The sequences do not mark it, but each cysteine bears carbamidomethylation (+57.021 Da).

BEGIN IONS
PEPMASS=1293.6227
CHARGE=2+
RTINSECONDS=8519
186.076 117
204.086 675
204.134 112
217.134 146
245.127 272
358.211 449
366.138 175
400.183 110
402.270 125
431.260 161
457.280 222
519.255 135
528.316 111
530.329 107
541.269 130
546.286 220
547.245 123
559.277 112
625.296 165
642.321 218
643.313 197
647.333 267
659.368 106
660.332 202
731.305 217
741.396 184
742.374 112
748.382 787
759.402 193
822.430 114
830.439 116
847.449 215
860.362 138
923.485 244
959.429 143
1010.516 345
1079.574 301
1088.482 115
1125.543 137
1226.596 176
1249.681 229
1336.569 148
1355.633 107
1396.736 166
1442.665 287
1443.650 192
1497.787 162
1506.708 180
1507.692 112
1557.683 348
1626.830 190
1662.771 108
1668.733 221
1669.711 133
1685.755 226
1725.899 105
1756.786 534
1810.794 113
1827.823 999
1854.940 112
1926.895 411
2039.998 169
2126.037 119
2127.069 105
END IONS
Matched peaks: 204.134 = y2 +GK; 431.260 = y4 +NL; 546.286 = y5 +D; 647.333 = y6 +T; 748.382 = y7 +T; 847.449 = y8 +V; 1010.516 = y9 +Y; 1125.543 = y10 +D; 1226.596 = y11 +T; 1355.633 = y12 +E; 1442.665 = y13 +S; 1557.683 = y14 +D; 1685.755 = y15 +Q; 1756.786 = y16 +A; 1827.823 = y17 +A; 1926.895 = y18 +V; 2039.998 = y19 +L; 400.183 = b4; 547.245 = b5 +F; 660.332 = b6 +L; 759.402 = b7 +V; 830.439 = b8 +A; 1668.733 = y15-NH3; 1810.794 = y17-NH3; 642.321 = b6-H2O; 643.313 = b6-NH3; 741.396 = b7-H2O; 742.374 = b7-NH3; 519.255 = a5; 217.134 = internal PF-CO; 245.127 = internal PF; 358.211 = internal PFL; 457.280 = internal PFLV; 528.316 = internal PFLVA
Proposed peptide: TSNPFLVAAQDSETDYVTTDNLGK
How sure: 0.90
PTMs: none | Theoretical neutral mass: 2585.2133 Da | Error: +6.8 ppm | Explained intensity: 63% | Cleavages seen: 18 of 23 | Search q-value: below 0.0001 | Order not shown by the fragments: T1-P4, N21-L22, G23-K24

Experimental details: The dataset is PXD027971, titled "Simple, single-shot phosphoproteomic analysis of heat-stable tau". Organisms in this study: Macaca mulatta and Rattus norvegicus. Recorded for this sample: material: dorsolateral prefrontal cortex; time: 19.5 years of age; age group: aged, low tau phosphorylation; extract: heat-stable fraction, total lysate (unenriched). The digest was prepared with trypsin. Mass spectrometer: Q Exactive.